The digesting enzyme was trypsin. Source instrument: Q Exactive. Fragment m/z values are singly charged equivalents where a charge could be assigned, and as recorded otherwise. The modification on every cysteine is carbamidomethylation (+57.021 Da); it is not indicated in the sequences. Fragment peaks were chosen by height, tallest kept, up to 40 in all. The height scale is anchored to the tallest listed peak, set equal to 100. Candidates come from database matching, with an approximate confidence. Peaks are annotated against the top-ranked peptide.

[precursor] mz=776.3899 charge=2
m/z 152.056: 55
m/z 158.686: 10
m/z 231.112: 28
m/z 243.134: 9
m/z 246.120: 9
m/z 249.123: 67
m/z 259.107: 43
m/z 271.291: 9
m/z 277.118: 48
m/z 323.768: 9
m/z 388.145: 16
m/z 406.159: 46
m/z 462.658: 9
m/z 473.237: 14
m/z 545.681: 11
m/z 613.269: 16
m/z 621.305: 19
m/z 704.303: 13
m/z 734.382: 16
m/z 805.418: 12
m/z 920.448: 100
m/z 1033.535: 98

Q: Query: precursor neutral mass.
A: 1550.765 Da; that is (m/z − 1.00728) times 2.

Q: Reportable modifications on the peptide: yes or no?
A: No.

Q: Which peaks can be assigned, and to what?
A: 621.305 is y5+ | 734.382 is y6+ | 805.418 is y7+ | 920.448 is y8+ | 1033.535 is y9+ | 277.118 is b2+ | 406.159 is b3+ | 259.107 is b2-H2O+ | 388.145 is b3-H2O+ | 249.123 is a2+ | 243.134 is EI internal

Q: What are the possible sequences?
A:
1) EFEIIDALCSNLK (0.99)

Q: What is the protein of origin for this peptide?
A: Small ribosomal subunit protein uS5 (rps-2, P51403), residues 87 to 99.

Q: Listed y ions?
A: y5, y6, y7, y8 and y9.

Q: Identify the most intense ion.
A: m/z 920.448 represents y8+, namely the last 8 residues (DALCSNLK), charge 1+.

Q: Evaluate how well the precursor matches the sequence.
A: That is an error of +0.1 ppm, since the calculated m/z is 776.3898.